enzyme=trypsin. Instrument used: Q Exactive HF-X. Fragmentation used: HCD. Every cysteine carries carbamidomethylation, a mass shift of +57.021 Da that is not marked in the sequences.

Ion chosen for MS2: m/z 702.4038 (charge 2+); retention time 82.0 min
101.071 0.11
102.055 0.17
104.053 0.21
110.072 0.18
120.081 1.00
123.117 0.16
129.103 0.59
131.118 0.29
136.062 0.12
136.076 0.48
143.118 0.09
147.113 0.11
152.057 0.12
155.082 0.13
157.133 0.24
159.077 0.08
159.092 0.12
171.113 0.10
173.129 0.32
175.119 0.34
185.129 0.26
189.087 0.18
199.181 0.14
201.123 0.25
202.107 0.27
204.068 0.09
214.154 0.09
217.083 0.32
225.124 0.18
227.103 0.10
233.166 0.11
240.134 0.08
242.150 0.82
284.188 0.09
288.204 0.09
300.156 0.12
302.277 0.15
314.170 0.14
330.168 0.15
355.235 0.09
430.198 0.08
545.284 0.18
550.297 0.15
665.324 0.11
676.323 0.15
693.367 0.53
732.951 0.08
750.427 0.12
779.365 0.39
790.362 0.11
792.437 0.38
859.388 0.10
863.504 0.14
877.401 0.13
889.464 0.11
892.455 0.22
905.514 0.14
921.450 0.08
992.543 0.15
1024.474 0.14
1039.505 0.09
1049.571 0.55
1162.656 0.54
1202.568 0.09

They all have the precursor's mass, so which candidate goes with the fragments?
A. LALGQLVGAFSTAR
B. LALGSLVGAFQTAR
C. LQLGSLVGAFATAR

Candidate C. Matched b and y fragment ions: 4 for A, 5 for B and 9 for C.

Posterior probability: 99%
Interpreted peaks: 101.071: immonium Q; 120.081: immonium F; 175.119: y1; 214.154: a2; 225.124: b2-17; 242.150: b2; 355.235: b3; 693.367: y7; 792.437: y8; 905.514: y9; 992.543: y10; 1049.571: y11; 1162.656: y12